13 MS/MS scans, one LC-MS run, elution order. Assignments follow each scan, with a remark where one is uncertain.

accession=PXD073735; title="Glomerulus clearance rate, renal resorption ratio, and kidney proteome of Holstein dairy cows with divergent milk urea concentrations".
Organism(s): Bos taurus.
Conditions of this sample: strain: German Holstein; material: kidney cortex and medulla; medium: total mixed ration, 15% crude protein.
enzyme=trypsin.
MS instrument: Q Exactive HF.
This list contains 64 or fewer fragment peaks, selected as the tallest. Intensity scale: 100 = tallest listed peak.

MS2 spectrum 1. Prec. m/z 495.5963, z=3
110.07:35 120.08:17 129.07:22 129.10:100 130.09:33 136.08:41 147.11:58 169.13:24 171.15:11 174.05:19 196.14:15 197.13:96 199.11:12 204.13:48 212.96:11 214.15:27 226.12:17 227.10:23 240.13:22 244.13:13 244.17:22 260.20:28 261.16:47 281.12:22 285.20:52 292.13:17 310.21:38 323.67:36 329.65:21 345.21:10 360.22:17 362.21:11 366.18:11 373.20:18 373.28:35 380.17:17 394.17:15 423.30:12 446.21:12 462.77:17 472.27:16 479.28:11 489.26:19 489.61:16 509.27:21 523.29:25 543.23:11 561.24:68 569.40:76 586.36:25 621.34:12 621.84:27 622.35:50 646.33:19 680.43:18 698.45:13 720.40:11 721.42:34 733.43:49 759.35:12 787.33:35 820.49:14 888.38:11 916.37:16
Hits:
* AW(+31.99)RDPEEPVLLK [85%]
Modifications: dioxidation on W2
Matched intensity: 40%
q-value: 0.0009
Peak assignments: 147.11 y(1), 260.20 y(2), 373.28 y(3), 569.40 y(5), 285.20 y(5) 2+, 698.45 y(6), 462.77 y(8) 2+, 446.21 b(3), 561.24 b(4), 281.12 b(4) 2+, 329.65 b(5) 2+, 787.33 b(6), 394.17 b(6) 2+, 916.37 b(7), 129.10 y(1)-H2O, 130.09 y(1)-NH3, 680.43 y(6)-H2O, 543.23 b(4)-H2O, 888.38 a(7), 310.21 internal PVL, 423.30 internal PVLL

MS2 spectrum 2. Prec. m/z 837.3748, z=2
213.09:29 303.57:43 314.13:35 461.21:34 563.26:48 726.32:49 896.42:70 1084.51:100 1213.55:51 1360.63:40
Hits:
* TPDFESTGLYGAM(+31.99)PR [35%]
Peak assignments: 563.26 y(5), 726.32 y(6), 896.42 y(8), 1084.51 y(10), 1213.55 y(11), 1360.63 y(12), 314.13 b(3), 461.21 b(4), 213.09 internal PD

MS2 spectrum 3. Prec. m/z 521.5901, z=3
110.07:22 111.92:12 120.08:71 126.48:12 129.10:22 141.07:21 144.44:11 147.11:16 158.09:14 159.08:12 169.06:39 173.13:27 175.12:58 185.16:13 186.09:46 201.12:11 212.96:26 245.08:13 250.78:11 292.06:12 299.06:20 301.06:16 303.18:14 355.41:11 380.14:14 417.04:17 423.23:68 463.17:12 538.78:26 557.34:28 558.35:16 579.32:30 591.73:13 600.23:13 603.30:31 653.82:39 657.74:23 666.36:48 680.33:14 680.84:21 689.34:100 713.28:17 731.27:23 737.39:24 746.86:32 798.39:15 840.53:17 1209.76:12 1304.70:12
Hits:
* ANATEFGLASGVFTR, carrying a sodium ion in place of a proton (+21.982 Da) at an undetermined site [90%]
Peak assignments: 175.12 y(1), 423.23 y(3), 579.32 y(5), 666.36 y(6), 737.39 y(7), 603.30 y(11) 2+, 653.82 y(12) 2+, 689.34 y(13) 2+, 186.09 b(2), 713.28 b(7), 680.33 y(13)-H2O 2+, 169.06 b(2)-NH3, 158.09 a(2), 141.07 internal AS-H2O, 159.08 internal AS, 120.08 F immonium, 680.84 y(13)-H2O 2+ M+1

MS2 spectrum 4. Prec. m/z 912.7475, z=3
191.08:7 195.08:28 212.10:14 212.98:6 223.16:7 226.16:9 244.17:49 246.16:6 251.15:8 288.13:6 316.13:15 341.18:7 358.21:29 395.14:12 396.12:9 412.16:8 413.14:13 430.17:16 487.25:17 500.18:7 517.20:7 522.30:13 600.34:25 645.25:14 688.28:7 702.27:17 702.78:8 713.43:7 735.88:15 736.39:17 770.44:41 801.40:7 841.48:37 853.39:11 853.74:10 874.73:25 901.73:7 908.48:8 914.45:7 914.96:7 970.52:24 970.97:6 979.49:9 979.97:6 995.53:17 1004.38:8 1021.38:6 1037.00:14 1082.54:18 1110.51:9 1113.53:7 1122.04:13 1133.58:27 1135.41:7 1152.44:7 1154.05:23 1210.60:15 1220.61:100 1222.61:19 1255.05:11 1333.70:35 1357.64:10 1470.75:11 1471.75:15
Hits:
* NPW(+31.99)SM(+15.99)DENLMHISYEAGILENPK [90%]
Modifications: dioxidation on W3 and oxidation on M5
Matched intensity: 72%
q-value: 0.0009
Peak assignments: 244.17 y(2), 358.21 y(3), 487.25 y(4), 600.34 y(5), 713.43 y(6), 770.44 y(7), 841.48 y(8), 970.52 y(9), 1133.58 y(10), 1220.61 y(11), 1333.70 y(12), 1470.75 y(13), 735.88 y(13) 2+, 801.40 y(14) 2+, 914.96 y(16) 2+, 979.49 y(17) 2+, 1037.00 y(18) 2+, 1110.51 y(19) 2+, 1154.05 y(20) 2+, 874.73 y(22) 3+, 212.10 b(2), 430.17 b(3), 517.20 b(4), 702.27 b(11) 2+, 226.16 y(2)-H2O, 341.18 y(3)-NH3, 970.97 y(17)-NH3 2+, 1122.04 y(20)-CH4SO 2+, 195.08 b(2)-NH3, 412.16 b(3)-H2O, 413.14 b(3)-NH3, 500.18 b(4)-NH3, 223.16 internal HI-CO, 251.15 internal HI, 288.13 internal PW(+31.99)-CO, 316.13 internal PW(+31.99), 1471.75 y(13) M+1

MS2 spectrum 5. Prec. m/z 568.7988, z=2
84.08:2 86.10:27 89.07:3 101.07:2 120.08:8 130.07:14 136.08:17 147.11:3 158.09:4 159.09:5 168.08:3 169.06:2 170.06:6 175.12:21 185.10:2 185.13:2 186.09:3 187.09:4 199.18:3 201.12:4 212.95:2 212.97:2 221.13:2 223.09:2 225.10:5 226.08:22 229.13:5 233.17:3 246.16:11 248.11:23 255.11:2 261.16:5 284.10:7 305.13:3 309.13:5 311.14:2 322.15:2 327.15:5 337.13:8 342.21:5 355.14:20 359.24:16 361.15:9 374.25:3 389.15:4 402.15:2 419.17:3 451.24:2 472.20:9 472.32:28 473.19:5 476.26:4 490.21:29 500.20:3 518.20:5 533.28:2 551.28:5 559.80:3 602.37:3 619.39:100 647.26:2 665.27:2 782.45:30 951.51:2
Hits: unidentified

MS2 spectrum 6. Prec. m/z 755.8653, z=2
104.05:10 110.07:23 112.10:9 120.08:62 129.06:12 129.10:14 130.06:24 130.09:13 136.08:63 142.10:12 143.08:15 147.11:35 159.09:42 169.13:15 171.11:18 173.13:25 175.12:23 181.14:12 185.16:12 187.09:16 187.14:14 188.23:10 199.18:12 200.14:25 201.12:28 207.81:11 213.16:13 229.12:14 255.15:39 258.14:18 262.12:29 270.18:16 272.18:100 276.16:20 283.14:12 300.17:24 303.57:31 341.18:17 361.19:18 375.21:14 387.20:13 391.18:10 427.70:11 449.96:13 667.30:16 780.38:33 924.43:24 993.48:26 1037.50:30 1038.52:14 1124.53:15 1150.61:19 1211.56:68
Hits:
* WLSMNVLM(+31.99)LDEK [90%]
Modifications: dioxidation on M8
Matched intensity: 38%
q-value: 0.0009
Peak assignments: 147.11 y(1), 276.16 y(2), 391.18 y(3), 667.30 y(5), 780.38 y(6), 993.48 y(8), 1124.53 y(9), 1211.56 y(10), 300.17 b(2), 387.20 b(3), 129.10 y(1)-H2O, 130.09 y(1)-NH3, 258.14 y(2)-H2O, 272.18 a(2), 104.05 M immonium, 159.09 W immonium

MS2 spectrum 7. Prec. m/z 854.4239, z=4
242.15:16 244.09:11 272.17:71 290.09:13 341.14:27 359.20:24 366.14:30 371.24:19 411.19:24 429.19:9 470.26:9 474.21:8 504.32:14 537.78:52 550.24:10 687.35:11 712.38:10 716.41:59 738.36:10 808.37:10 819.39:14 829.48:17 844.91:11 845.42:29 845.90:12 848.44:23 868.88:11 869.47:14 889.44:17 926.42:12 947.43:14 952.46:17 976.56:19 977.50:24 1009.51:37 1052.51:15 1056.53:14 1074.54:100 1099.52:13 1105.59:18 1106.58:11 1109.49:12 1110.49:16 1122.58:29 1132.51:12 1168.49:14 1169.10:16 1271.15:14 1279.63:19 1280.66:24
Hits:
* TAEEFLQQMNYSTNTQIQVLPEGGETPIFK picked at isotope +1 [55%]
Peak assignments: 504.32 y(4), 848.44 y(8), 977.50 y(9), 1074.54 y(10), 537.78 y(10) 2+, 819.39 b(7), 947.43 b(8), 716.41 y(6)-H2O, 1056.53 y(10)-H2O, 244.09 internal EGG, 341.14 internal PEGG

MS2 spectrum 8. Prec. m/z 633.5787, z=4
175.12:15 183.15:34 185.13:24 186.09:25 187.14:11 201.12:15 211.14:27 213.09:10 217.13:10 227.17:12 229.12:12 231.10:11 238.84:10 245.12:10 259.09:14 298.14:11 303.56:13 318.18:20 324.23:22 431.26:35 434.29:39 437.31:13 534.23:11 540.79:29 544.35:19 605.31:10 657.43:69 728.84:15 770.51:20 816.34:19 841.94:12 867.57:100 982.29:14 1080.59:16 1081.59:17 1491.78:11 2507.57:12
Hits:
* EELDSLM(+15.99)TDETVANVPILILGNK picked at isotope +1 [85%]
Modifications: oxidation on M7
Matched intensity: 66%
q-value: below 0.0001
Peak assignments: 318.18 y(3), 431.26 y(4), 544.35 y(5), 657.43 y(6), 770.51 y(7), 867.57 y(8), 434.29 y(8) 2+, 259.09 b(2), 816.34 b(7)-H2O, 231.10 a(2), 183.15 internal PI-CO, 186.09 internal AN, 201.12 internal SL, 211.14 internal PI, 227.17 internal IL, 229.12 internal LD, 324.23 internal PIL, 437.31 internal PILI

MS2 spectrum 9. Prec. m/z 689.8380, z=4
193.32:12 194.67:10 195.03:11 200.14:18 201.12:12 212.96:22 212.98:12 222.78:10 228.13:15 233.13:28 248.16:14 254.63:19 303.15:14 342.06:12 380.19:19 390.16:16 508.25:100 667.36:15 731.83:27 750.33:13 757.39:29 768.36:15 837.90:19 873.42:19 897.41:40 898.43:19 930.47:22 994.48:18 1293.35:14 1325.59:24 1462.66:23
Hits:
* HEIQPYEIALVHWENEELNYTK picked at isotope +1 [99%]
Modifications: none
Matched intensity: 63%
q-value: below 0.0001
Peak assignments: 248.16 y(2), 1325.59 y(10), 1462.66 y(11), 731.83 y(11) 2+, 837.90 y(13) 2+, 994.48 y(16) 2+, 380.19 b(3), 508.25 b(4), 254.63 b(4) 2+, 303.15 b(5) 2+, 768.36 b(6), 897.41 b(7), 873.42 b(14) 2+, 930.47 b(15) 2+, 200.14 internal LN-CO, 228.13 internal LN

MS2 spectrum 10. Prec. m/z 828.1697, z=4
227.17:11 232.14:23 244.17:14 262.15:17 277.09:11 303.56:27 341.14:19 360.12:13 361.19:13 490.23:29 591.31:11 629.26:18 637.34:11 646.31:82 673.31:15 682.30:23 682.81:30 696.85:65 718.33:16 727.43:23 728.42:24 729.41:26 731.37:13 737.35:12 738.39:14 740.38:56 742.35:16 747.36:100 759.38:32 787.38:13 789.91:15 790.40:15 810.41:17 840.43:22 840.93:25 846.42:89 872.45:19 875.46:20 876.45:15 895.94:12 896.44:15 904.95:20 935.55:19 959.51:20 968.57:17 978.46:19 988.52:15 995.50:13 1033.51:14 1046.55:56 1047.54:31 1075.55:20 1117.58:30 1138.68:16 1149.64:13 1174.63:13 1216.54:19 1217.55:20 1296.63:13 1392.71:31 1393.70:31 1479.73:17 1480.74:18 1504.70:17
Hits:
* DVPLTIKDPAVGFM(+15.99)ETVSPGYSIHTYLWR picked at isotope +1 [90%]
Modifications: oxidation on M14
Matched intensity: 28%
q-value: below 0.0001
Peak assignments: 637.34 y(4), 738.39 y(5), 875.46 y(6), 988.52 y(7), 1075.55 y(8), 1392.71 y(11), 696.85 y(11) 2+, 1479.73 y(12), 740.38 y(12) 2+, 789.91 y(13) 2+, 840.43 y(14) 2+, 904.95 y(15) 2+, 978.46 y(16) 2+, 1149.64 b(11), 361.19 y(5)-NH3 2+, 731.37 y(12)-H2O 2+, 895.94 y(15)-H2O 2+, 896.44 y(15)-NH3 2+, 1393.70 y(11) M+1

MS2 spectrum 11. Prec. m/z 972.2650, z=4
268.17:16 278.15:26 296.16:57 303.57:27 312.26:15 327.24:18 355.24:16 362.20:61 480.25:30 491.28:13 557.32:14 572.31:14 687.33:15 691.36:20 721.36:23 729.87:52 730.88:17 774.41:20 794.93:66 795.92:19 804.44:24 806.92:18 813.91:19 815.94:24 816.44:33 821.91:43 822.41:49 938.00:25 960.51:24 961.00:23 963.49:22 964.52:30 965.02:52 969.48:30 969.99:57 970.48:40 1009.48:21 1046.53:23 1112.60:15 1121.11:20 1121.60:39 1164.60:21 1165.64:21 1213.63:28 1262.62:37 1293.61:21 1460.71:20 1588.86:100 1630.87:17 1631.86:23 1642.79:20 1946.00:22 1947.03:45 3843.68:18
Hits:
* TTIPHALLTWRPISGETAPPTPSPVSENQLDTISQK picked at isotope +3 [90%]
Modifications: none
Matched intensity: 41%
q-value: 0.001
Peak assignments: 362.20 y(3), 691.36 y(6), 804.44 y(7), 1046.53 y(9), 1262.62 y(11), 729.87 y(13) 2+, 1642.79 y(15), 821.91 y(15) 2+, 969.48 y(18) 2+, 1631.86 y(30) 2+, 938.00 b(17) 2+, 1121.11 b(21) 2+, 721.36 y(13)-NH3 2+, 964.52 b(18)-H2O 2+, 965.02 b(18)-NH3 2+, 1112.60 b(21)-NH3 2+, 278.15 internal PPT-H2O, 296.16 internal PPT, 969.99 y(18) 2+ M+1

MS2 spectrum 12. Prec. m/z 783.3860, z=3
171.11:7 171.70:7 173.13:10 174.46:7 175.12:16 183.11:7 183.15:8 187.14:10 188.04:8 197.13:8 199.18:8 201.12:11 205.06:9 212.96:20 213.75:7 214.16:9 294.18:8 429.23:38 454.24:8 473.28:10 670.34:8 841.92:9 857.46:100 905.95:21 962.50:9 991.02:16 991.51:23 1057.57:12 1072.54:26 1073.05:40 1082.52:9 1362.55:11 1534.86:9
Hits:
* GM(+15.99)YGIENEVFLSLPC(+71.04)ILNAR + a sodium ion in place of a proton (+21.982 Da) (site open) [40%]
Peak assignments: 175.12 y(1), 473.28 y(4), 857.46 y(7), 429.23 y(7) 2+, 1057.57 y(9), 905.95 y(15) 2+, 962.50 y(16) 2+, 991.02 y(17) 2+, 1072.54 y(18) 2+, 205.06 b(2), 171.11 internal GI, 173.13 internal LS-CO, 183.11 internal LS-H2O, 201.12 internal LS, 991.51 y(17) 2+ M+1

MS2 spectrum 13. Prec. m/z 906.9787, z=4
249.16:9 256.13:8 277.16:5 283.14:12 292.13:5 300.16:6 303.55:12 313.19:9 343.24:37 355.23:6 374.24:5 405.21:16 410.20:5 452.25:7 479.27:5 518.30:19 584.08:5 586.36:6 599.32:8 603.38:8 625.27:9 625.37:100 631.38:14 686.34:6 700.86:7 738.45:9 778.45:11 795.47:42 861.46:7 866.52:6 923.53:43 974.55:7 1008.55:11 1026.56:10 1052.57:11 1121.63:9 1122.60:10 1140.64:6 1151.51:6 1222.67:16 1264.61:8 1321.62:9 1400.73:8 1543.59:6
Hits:
* LYQLLFFTLPGTPVFSYGDEIGLEGAGLPGQPVK picked at isotope +1 [90%]
Modifications: none
Matched intensity: 77%
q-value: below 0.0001
Peak assignments: 343.24 y(3), 625.37 y(6), 313.19 y(6) 2+, 738.45 y(7), 795.47 y(8), 866.52 y(9), 923.53 y(10), 1052.57 y(11), 1222.67 y(13), 277.16 b(2), 405.21 b(3), 518.30 b(4), 631.38 b(5), 778.45 b(6), 1026.56 b(8), 1008.55 b(8)-H2O, 1121.63 b(9)-H2O, 249.16 a(2), 256.13 internal PGT, 283.14 internal PGQ, 292.13 internal YQ, 300.16 internal EIG, 355.23 internal QLL, 374.24 internal LLF, 452.25 internal PGTPV, 599.32 internal PGTPVF